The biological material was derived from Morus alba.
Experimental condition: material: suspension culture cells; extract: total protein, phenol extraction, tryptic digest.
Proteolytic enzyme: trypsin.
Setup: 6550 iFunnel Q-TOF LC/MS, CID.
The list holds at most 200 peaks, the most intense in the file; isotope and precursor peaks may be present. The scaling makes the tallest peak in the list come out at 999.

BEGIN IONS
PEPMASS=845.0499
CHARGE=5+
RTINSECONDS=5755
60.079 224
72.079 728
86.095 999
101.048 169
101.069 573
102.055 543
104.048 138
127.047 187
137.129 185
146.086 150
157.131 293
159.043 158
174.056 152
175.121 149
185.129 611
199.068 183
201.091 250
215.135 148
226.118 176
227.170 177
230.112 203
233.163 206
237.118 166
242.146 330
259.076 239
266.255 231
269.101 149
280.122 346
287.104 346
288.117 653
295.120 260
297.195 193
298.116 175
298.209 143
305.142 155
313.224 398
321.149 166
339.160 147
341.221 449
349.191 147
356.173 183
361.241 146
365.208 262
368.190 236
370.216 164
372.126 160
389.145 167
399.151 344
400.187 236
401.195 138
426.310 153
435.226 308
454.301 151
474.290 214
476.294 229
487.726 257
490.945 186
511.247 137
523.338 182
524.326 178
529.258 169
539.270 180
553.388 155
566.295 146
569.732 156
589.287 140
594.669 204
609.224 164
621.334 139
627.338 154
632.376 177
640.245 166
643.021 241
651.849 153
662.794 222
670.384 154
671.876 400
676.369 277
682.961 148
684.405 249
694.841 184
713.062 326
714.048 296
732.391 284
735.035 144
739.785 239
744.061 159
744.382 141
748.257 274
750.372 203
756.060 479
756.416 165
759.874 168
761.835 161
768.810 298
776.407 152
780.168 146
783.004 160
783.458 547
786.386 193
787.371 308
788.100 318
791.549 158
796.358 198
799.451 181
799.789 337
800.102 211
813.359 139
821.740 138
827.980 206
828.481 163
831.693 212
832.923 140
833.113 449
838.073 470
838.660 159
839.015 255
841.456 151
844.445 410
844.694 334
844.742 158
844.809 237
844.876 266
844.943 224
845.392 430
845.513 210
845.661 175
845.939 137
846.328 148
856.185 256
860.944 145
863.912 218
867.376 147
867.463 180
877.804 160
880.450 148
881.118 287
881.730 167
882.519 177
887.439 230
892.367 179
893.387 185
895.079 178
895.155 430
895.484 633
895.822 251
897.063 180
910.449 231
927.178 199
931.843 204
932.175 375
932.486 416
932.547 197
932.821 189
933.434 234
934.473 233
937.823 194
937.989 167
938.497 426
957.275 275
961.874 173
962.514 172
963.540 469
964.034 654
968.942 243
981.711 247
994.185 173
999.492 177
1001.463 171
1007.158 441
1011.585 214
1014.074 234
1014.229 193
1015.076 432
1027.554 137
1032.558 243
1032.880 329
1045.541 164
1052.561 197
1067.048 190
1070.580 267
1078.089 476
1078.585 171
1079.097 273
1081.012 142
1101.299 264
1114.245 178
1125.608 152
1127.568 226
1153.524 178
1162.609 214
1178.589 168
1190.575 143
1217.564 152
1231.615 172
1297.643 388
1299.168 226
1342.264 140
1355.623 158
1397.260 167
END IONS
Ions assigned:
m/z 361.241: y3
m/z 932.547: y8
m/z 594.669: y16+++
m/z 963.540: y18++
m/z 1014.074: y19++
m/z 676.369: y19+++
m/z 1078.089: y20++
m/z 799.451: y22+++
m/z 895.155: y25+++
m/z 937.823: y26+++
m/z 1032.558: y29+++
m/z 185.129: b2
m/z 242.146: b3
m/z 341.221: b4
m/z 454.301: b5
m/z 783.458: b8
m/z 882.519: b9
m/z 1011.585: b10
m/z 1297.643: b13
m/z 1397.260: y26-H2O++
m/z 157.131: a2
m/z 313.224: a4
m/z 426.310: a5
m/z 841.456: parent-H2O^5
m/z 288.117: internal-SEA
m/z 297.195: internal-AKP
m/z 72.079: immonium V
m/z 86.095: immonium L/I
m/z 102.055: immonium E
m/z 799.789: y22+++ isotope
m/z 895.484: y25+++ isotope
m/z 895.822: y25+++ 2nd isotope
m/z 964.034: y18++ isotope
m/z 1078.585: y20++ isotope
Top candidate: IAGVLSLEVEDGNLQSEALQQTGSQLAMHVVAAKPQFLTK
Certainty: high, 90%
Alternative assignments: none
Modified residues: none
Formula: C185H306N50O60S
Precursor error: -0.5 ppm
Intensity explained: 26%
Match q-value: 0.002
Precursor neutral mass: 4220.213 Da
Residues the ladder does not order: I1-A2, S6-E8, G12-N13, S16-A18, L19-Q20, G23-S24, Q25-A32, A33-F37, L38-K40